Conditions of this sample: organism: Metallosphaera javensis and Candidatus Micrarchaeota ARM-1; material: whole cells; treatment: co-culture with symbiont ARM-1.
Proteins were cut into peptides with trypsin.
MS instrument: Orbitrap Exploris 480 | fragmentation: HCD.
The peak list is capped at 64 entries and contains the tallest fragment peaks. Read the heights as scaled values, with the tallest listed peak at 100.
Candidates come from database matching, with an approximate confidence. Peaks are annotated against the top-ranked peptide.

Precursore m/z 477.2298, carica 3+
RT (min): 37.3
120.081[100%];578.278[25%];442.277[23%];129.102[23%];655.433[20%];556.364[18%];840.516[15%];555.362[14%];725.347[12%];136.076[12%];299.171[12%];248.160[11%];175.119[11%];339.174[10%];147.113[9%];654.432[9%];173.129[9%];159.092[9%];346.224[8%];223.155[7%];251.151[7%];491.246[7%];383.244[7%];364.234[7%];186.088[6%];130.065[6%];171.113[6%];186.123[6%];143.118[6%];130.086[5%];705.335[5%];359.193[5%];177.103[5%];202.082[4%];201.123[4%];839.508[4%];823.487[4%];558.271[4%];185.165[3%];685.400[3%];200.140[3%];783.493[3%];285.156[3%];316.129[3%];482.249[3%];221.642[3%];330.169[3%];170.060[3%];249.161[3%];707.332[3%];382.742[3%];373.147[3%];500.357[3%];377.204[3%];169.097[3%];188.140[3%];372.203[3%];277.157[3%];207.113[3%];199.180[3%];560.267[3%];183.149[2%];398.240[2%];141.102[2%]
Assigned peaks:
120.081: immonium F
129.102: y1-H2O
130.086: y1-NH3
147.113: y1
159.092: immonium W
169.097: b2-NH3
186.123: b2
248.160: y2
359.193: y3-H2O
372.203: b3
377.204: y3
491.246: y4
558.271: b5
560.267: y5-H2O
578.278: y5
705.335: b6
707.332: y6-H2O
725.347: y6
Peptide call: GKWEGFFSNETK - very high, 99%
PTMs: none
Molecular formula: C66H92N16O20
Calculated monoisotopic mass: 1428.6674 Da
Backbone bonds with an ion: 9 of 11
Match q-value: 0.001
Order taken from the database: G1-K2, E4-G5